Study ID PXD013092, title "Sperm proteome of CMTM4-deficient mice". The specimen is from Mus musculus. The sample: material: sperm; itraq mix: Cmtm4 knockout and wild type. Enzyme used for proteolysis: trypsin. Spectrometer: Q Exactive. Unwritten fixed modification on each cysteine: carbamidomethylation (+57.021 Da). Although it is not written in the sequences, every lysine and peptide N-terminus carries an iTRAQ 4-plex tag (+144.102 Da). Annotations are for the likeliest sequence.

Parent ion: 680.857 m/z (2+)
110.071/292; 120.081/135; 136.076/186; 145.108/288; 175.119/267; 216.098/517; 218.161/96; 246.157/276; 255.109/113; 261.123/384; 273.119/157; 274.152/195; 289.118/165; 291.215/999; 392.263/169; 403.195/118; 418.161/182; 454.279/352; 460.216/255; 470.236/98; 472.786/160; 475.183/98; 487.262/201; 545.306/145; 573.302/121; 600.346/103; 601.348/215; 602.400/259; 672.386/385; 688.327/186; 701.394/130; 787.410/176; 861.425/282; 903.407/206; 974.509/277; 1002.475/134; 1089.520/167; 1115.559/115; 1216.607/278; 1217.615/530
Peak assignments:
175.12: y1
903.41: y7
1002.48: y8
1115.56: y9
246.16: b1
218.16: a1
145.11: intact tag
Top hit: TLVGNWNQER
Probability: 0.90
Monoisotopic mass: 1359.7017 Da; Intensity explained: 15%; Cleavages seen: 4 of 9; From protein: Cilia- and flagella-associated protein 68 (Cfap68, Q9D131); Protein positions: 67-76; Precursor neutral mass: 1359.699 Da